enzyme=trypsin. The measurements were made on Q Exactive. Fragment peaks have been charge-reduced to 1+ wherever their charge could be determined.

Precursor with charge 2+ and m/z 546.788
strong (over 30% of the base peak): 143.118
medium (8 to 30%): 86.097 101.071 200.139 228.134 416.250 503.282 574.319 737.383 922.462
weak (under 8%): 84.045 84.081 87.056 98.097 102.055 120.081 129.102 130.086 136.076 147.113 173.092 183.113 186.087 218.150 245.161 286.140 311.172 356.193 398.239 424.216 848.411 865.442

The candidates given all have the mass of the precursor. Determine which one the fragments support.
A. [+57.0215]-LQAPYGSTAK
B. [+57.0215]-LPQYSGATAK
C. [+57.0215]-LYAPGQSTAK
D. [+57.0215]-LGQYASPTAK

D
Matched b and y ions stand at 3 for A, 3 for B, 3 for C and 10 for D.

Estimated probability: 85%
Fragment annotation: 143.12 -> a1; 416.25 -> y4; 737.38 -> y7; 922.46 -> y9; 228.13 -> b2; 86.10 -> immonium L/I; 200.14 -> a2; 101.07 -> immonium Q; 503.28 -> y5; 574.32 -> y6; 129.10 -> y1-H2O; 356.19 -> b3; 147.11 -> y1; 398.24 -> y4-H2O; 84.08 -> immonium K-NH3; 84.05 -> immonium Q-NH3; 865.44 -> y8; 424.22 -> y8-H2O^2; 848.41 -> y8-NH3; 218.15 -> y2; 136.08 -> immonium Y; 130.09 -> y1-NH3; 173.09 -> internal-TA; 286.14 -> internal-SPT; 186.09 -> internal-GQ